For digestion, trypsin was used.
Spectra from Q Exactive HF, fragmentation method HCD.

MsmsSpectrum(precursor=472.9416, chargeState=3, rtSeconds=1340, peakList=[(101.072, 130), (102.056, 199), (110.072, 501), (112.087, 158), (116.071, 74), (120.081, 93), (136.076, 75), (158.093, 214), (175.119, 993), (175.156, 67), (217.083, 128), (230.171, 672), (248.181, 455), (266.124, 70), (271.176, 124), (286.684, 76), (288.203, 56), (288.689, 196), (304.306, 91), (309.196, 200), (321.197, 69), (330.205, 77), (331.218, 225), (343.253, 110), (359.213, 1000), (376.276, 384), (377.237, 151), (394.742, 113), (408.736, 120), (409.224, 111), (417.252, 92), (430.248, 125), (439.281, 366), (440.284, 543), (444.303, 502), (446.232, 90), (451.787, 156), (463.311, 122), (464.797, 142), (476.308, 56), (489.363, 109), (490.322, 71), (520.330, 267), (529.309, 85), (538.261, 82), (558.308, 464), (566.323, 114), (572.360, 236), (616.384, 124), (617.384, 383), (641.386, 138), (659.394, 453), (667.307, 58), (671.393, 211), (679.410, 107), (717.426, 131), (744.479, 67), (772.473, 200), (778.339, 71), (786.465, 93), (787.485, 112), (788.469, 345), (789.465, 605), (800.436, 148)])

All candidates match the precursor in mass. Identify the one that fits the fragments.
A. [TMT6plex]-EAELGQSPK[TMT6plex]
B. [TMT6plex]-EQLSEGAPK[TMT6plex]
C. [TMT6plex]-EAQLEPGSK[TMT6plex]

C, [TMT6plex]-EAQLEPGSK[TMT6plex]. Counting the matched b and y ions gives 3 for A, 2 for B and 10 for C.

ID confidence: 99%
Peaks accounted for: 359.21 (b1); 230.17 (whole tag); 558.31 (b3); 376.28 (y1); 617.38 (y4); 520.33 (y3); 331.22 (a1); 671.39 (b4); 309.20 (y4^2); 102.06 (imm(E)); 800.44 (b5); 101.07 (imm(Q)); 430.25 (b2); 463.31 (y2)